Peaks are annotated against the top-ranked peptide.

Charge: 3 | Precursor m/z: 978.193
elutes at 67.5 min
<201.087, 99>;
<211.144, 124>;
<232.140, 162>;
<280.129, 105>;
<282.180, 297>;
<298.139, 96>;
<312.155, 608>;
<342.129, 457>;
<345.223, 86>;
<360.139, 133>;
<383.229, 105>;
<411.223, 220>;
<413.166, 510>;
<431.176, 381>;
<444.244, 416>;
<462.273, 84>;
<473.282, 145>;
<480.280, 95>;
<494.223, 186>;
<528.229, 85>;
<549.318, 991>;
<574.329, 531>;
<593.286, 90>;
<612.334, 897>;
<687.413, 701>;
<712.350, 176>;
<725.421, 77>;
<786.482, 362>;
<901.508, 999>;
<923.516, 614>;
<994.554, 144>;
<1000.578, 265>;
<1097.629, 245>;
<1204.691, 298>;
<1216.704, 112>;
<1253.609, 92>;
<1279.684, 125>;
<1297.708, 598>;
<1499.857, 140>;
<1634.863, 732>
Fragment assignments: 232.140 (y(2) +GR) | 345.223 (y(3) +I) | 473.282 (y(4) +Q) | 574.329 (y(5) +T) | 687.413 (y(6) +L) | 786.482 (y(7) +V) | 901.508 (y(8) +D) | 1000.578 (y(9) +V) | 1097.629 (y(10) +P) | 549.318 (y(10)^2+) | 1297.708 (y(12) +EA) | 201.087 (int EA) | 280.129 (int EAP-H2O) | 298.139 (int EAP) | 312.155 (int PVD) | 411.223 (int PVDV)
Top candidate: (-17.03)-QSRRDFAPPGQQKREAPVDVLTQIGR (prob. 90%)
Calculated monoisotopic mass: 2931.5427 Da
Intensity explained: 49%
Bond coverage: 10 of 25
Source protein: Voltage-gated monoatomic cation channel TMEM109 (TMEM109, Q9BVC6)
Residues: 34-59

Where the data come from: The sample was taken from Homo sapiens. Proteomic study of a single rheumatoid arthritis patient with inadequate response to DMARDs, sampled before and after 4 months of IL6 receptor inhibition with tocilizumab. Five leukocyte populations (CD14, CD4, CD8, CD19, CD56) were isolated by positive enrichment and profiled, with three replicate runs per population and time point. The sample: clinical group: rheumatoid arthritis; material: CD4+ T cells; treatment: tocilizumab; time: 4 months; method: LC-MS/MS Q Exactive. The method of fragmentation was HCD.